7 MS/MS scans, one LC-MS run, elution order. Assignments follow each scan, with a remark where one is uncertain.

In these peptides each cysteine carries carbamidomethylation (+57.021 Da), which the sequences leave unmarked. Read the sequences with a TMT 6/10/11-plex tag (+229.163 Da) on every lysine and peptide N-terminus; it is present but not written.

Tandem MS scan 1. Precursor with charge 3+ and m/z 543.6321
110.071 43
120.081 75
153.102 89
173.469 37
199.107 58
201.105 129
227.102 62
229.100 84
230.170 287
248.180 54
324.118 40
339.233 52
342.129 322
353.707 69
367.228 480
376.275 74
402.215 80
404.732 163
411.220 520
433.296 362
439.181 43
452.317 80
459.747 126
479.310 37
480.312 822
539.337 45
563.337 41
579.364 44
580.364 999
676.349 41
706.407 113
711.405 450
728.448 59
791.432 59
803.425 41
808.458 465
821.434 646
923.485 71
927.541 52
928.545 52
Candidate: not identified

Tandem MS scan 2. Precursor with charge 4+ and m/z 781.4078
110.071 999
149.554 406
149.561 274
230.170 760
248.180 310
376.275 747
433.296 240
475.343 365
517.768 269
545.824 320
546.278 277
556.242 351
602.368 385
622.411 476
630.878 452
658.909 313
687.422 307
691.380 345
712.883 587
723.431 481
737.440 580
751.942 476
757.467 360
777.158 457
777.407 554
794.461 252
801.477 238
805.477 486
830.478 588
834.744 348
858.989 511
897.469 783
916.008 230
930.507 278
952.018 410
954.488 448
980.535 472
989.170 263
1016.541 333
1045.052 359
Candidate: no peptide assigned

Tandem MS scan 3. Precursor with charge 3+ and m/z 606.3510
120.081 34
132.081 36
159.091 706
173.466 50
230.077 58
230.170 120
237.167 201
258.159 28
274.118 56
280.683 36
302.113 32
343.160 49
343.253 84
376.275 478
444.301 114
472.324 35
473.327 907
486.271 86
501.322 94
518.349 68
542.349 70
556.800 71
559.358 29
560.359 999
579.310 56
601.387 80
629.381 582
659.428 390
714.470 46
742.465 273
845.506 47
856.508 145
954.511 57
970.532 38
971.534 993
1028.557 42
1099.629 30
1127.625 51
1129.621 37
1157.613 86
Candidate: LTGQLNDWVSPK picked at isotope +1 - 99%
PTMs: only the fixed ones; Protein's organism: Chaetomium thermophilum
Fragment ions: 376.275 -> y1, 473.327 -> y2, 237.167 -> y2(2+), 560.359 -> y3, 280.683 -> y3(2+), 659.428 -> y4, 845.506 -> y5, 343.253 -> b1, 444.301 -> b2, 501.322 -> b3, 629.381 -> b4, 742.465 -> b5, 856.508 -> b6, 971.534 -> b7, 1157.613 -> b8, 542.349 -> y3-H2O, 954.511 -> b7-NH3, 601.387 -> a4, 714.470 -> a5, 1129.621 -> a8, 230.077 -> int(ND), 274.118 -> int(DW-CO), 302.113 -> int(DW), 343.160 -> int(LND), 159.091 -> imm W, 230.170 -> cleaved tag

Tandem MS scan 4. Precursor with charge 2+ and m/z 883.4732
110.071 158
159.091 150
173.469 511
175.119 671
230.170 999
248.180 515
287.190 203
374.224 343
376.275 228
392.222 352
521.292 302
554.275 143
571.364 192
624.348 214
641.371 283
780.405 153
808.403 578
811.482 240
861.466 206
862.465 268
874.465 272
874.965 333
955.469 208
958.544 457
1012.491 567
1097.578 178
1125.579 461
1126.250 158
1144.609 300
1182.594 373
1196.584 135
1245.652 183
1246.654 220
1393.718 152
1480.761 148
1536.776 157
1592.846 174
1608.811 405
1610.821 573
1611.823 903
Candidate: GSFTGEFGIGPAGLAR - 99%
PTMs: only the fixed ones; Error: -2.4 ppm; Protein's organism: Chaetomium thermophilum
Fragment ions: 175.119 -> y1, 641.371 -> y7, 811.482 -> y9, 958.544 -> y10, 1144.609 -> y12, 1245.652 -> y13, 287.190 -> b1, 374.224 -> b2, 521.292 -> b3, 808.403 -> b6, 955.469 -> b7, 1012.491 -> b8, 1125.579 -> b9, 1182.594 -> b10, 624.348 -> y7-NH3, 780.405 -> a6, 1097.578 -> a9, 874.465 -> p-H2O(2+), 874.965 -> p-NH3(2+), 230.170 -> cleaved tag, 1246.654 -> y13 isotope

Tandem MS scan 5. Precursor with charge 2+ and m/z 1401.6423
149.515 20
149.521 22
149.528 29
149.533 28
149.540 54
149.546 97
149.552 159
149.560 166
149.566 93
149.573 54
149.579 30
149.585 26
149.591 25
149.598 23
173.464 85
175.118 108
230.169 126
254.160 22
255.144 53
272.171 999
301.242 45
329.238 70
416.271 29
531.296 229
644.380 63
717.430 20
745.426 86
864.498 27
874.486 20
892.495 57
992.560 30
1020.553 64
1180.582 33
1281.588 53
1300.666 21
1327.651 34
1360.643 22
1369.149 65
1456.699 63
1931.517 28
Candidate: VSDLTFQCFEPNNQM[Oxidation]VVCDPR picked at isotope +1 - 60%; or VSDLTFQCFEPN[Deamidated]NQM[Oxidation]VVCDPR - 15%; or VSDLTFQCFEPNN[Deamidated]QM[Oxidation]VVCDPR - 15%; or VSDLTFQCFEPNNQ[Deamidated]M[Oxidation]VVCDPR - 5%
Protein's organism: Chaetomium thermophilum
Fragment ions (best match): 175.118 -> y1, 272.171 -> y2, 329.238 -> b1, 416.271 -> b2, 531.296 -> b3, 644.380 -> b4, 745.426 -> b5, 892.495 -> b6, 1020.553 -> b7, 1180.582 -> b8, 1327.651 -> b9, 1456.699 -> b10, 254.160 -> y2-H2O, 255.144 -> y2-NH3, 874.486 -> b6-H2O, 301.242 -> a1, 717.430 -> a5, 864.498 -> a6, 992.560 -> a7, 1369.149 -> p-CH4SO(2+), 230.169 -> cleaved tag

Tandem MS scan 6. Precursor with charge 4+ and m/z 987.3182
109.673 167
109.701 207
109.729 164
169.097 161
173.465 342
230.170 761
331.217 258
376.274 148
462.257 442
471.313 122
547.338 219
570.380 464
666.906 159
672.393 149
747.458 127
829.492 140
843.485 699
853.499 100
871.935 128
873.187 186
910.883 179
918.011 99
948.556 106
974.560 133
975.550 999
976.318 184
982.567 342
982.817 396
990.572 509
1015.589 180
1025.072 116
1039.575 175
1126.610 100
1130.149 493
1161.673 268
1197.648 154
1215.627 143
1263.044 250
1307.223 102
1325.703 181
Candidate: TMPLTQGQEIKPITISATGWKPMSIGNK picked at isotope +2 - 90%
PTMs: only the fixed ones; Protein's organism: Chaetomium thermophilum
Fragment ions: 376.274 -> y1, 547.338 -> y3, 747.458 -> y5, 975.550 -> y7, 666.906 -> y8(2+), 918.011 -> y13(2+), 974.560 -> y14(2+), 1025.072 -> y15(2+), 1130.149 -> y17(2+), 1161.673 -> y26(3+), 331.217 -> b1, 462.257 -> b2, 672.393 -> b4, 1215.627 -> b9, 843.485 -> b11(2+), 948.556 -> b13(2+), 990.572 -> b21(3+), 982.567 -> p-NH3(4+), 230.170 -> cleaved tag, 982.817 -> p-NH3(4+) isotope

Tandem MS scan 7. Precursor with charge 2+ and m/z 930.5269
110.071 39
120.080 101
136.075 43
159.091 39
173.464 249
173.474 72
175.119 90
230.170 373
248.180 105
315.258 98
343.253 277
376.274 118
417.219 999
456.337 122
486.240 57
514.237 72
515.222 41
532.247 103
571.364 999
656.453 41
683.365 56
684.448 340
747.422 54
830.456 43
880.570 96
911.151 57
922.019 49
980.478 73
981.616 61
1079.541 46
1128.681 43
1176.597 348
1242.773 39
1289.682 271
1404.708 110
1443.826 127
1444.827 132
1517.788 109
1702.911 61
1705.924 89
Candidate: LLDLPVTFLSN[Deamidated]GQGR - 99%
PTMs: deamidation on N11; Error: +2.0 ppm; Protein's organism: Chaetomium thermophilum
Fragment ions: 175.119 -> y1, 417.219 -> y4, 532.247 -> y5, 980.478 -> y9, 1079.541 -> y10, 1176.597 -> y11, 1289.682 -> y12, 1404.708 -> y13, 1517.788 -> y14, 343.253 -> b1, 456.337 -> b2, 571.364 -> b3, 684.448 -> b4, 880.570 -> b6, 981.616 -> b7, 1128.681 -> b8, 1443.826 -> b11, 515.222 -> y5-NH3, 315.258 -> a1, 656.453 -> a4, 120.080 -> imm F, 230.170 -> cleaved tag, 1444.827 -> b11 isotope

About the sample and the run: The specimen is from Thermochaetoides thermophila. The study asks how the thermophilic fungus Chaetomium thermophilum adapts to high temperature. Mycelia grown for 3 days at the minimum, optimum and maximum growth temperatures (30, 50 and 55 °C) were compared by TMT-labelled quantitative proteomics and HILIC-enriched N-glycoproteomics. Recorded for this sample: strain: CGMCC 3.17990; material: mycelium; medium: CCM medium; time: 3 days growth; temperature: 30, 50 and 55 °C mixed in one TMT set; fraction: 16. Proteolytic enzyme: trypsin. Instrument and fragmentation method: Q Exactive Plus, HCD.